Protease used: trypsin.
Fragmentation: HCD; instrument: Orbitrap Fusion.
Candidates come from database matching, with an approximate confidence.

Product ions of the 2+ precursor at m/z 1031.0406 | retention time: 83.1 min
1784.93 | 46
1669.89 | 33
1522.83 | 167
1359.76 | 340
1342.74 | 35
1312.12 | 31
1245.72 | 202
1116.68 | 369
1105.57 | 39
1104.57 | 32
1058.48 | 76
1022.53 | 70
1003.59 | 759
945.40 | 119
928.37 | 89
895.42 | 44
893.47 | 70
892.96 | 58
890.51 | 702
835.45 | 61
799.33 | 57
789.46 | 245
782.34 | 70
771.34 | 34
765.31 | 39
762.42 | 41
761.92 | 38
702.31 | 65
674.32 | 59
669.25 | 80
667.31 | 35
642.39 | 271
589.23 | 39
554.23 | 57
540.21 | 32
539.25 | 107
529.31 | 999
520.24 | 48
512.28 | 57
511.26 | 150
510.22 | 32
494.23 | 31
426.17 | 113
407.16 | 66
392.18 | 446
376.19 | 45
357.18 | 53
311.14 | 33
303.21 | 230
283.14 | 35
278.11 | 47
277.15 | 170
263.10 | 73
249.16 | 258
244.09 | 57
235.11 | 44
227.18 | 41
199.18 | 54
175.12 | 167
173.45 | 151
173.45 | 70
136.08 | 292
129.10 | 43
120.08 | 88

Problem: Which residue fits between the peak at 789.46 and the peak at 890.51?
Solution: With a residue mass of 101.05, threonine (T) matches the gap of 101.05.

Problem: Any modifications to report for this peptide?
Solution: None.

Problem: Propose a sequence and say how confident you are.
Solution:
1) YLDFYNEIITFIPEKR | confident, 99%

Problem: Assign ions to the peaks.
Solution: 175.12 (y1 +R); 303.21 (y2 +K); 529.31 (y4 +PE); 642.39 (y5 +I); 789.46 (y6 +F); 890.51 (y7 +T); 1003.59 (y8 +I); 1116.68 (y9 +I); 1245.72 (y10 +E); 1359.76 (y11 +N); 1522.83 (y12 +Y); 761.92 (y12^2); 1669.89 (y13 +F); 835.45 (y13^2); 1784.93 (y14 +D); 892.96 (y14^2); 277.15 (b2 +YL); 392.18 (b3 +D); 539.25 (b4 +F); 702.31 (b5 +Y); 945.40 (b7 +NE); 1058.48 (b8 +I); 512.28 (y4-NH3); 1342.74 (y11-NH3); 799.33 (b6-NH3); 928.37 (b7-NH3); 249.16 (a2); 511.26 (a4); 674.32 (a5); 1022.53 (precursor-NH3^2); 199.18 (II-CO internal); 227.18 (II internal); 235.11 (DF-CO internal); 244.09 (NE internal); 263.10 (DF internal); 278.11 (YN internal); 283.14 (FY-CO internal); 311.14 (FY internal); 357.18 (NEI internal); 376.19 (LDF internal); 407.16 (YNE internal); 426.17 (DFY internal); 520.24 (YNEI internal); 540.21 (DFYN internal); 554.23 (FYNE internal); 120.08 (imm F); 136.08 (imm Y); 762.42 (y12^2 iso1); 893.47 (y14^2 iso1)